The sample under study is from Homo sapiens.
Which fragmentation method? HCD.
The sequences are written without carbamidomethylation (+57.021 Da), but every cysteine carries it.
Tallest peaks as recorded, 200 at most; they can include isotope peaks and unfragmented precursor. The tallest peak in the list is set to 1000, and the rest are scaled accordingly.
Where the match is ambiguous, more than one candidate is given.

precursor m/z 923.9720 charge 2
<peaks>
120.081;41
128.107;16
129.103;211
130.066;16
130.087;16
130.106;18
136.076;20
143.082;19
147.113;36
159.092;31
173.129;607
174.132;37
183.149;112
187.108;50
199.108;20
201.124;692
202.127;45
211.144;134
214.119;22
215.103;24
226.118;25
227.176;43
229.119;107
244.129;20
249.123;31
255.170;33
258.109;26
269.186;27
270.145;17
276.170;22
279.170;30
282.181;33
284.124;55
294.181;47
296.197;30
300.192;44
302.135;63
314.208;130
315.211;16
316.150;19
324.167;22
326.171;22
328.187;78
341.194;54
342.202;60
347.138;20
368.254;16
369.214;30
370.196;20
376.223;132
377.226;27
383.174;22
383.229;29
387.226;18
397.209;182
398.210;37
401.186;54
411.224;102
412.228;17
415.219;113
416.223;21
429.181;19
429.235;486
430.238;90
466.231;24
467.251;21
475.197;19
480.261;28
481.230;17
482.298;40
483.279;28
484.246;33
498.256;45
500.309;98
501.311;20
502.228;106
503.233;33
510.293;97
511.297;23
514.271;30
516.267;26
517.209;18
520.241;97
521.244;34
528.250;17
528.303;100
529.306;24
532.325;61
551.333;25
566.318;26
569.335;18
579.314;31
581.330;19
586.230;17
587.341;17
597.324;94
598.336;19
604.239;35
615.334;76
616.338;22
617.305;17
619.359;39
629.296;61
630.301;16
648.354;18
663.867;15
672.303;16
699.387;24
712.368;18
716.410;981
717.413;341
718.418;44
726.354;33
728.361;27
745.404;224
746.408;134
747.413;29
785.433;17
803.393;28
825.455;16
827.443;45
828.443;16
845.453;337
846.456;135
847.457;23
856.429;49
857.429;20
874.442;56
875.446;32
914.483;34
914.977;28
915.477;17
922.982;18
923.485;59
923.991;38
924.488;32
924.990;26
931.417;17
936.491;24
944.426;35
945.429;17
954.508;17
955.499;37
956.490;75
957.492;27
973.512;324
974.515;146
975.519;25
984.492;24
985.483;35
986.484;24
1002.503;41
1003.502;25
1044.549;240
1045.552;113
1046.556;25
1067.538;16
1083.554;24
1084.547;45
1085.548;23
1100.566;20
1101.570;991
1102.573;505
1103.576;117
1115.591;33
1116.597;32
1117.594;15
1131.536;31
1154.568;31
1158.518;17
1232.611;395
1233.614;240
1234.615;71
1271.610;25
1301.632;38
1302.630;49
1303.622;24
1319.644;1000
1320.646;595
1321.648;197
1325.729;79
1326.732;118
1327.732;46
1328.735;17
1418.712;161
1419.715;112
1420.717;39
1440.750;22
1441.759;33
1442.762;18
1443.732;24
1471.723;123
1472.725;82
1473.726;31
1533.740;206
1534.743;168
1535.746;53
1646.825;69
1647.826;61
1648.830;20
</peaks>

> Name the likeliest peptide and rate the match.
SILDVSMGAQEPSRPLF (0.99)

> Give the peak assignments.
1319.644 y12 | 1101.570 y10 | 716.410 y6 | 201.124 b2 | 173.129 a2 | 1320.646 y12 M+1 | 1102.573 y10 M+1 | 429.235 b4 | 1232.611 y11 | 717.413 y6 M+1 | 845.453 y7 | 973.512 y8 | 1233.614 y11 M+1 | 1044.549 y9 | 1533.740 y14 | 1321.648 y12 M+2 | 1534.743 y14 M+1 | 1418.712 y13 | 974.515 y8 M+1 | 846.456 y7 M+1 | 211.144 int. PL | 376.223 y3 | 314.208 b3 | 1471.723 b14 | 1103.576 y10 M+2 | 415.219 int. LDVS | 1045.552 y9 M+1 | 1419.715 y13 M+1 | 183.149 int. PL-CO | 229.119 int. LD | 411.224 b4-H2O | 528.303 b5 | 500.309 a5 | 510.293 b5-H2O | 597.324 b6-H2O | 430.238 b4 M+1 | 1472.725 b14 M+1 | 328.187 int. LDV | 615.334 b6 | 956.490 y8-NH3 | 1234.615 y11 M+2 | 1646.825 y15 | 302.135 int. DVS | 532.325 y4 | 1647.826 y15 M+1 | 342.202 int. ILD | 874.442 b9 | 284.124 int. DVS-H2O | 341.194 int. PSR | 1535.746 y14 M+2 | 187.108 int. VS | 1302.630 y12-H2O M+1 | 856.429 b9-H2O | 827.443 y7-H2O | 1084.547 y10-NH3 | 202.127 b2 M+1 | 718.418 y6 M+2 | 227.176 int. IL | 120.081 F immonium | 619.359 y5 | 1420.717 y13 M+2 | 1301.632 y12-H2O | 174.132 a2 M+1 | 955.499 y8-H2O | 875.446 b9 M+1 | 1473.726 b14 M+2 | 1131.536 b11 | 296.197 b3-H2O | 279.170 y2 | 803.393 b8 | 728.361 b7-H2O | 957.492 y8-NH3 M+1 | 377.226 y3 M+1 | 258.109 int. QE | 975.519 y8 M+2 | 551.333 int. PSRPL | 1046.556 y9 M+2 | 1303.622 y12-H2O M+2 | 1083.554 y10-H2O | 1443.732 a14 | 215.103 int. DV | 984.492 b10-H2O | 529.306 b5 M+1 | 699.387 y6-NH3 | 1085.548 y10-NH3 M+1 | 847.457 y7 M+2 | 511.297 b5-H2O M+1 | 616.338 b6 M+1 | 416.223 int. LDVS M+1 | 347.138 int. SMGA | 1648.830 y15 M+2 | 501.311 a5 M+1 | 857.429 b9-H2O M+1 | 412.228 b4-H2O M+1 | 587.341 a6 | 828.443 y7-H2O M+1 | 315.211 b3 M+1

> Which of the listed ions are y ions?
y2, y3, y4, y5, y6, y7, y8, y9, y10, y11, y12, y13, y14 and y15.

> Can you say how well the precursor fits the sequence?
That is an error of 0.0 ppm, since the calculated m/z is 923.9720.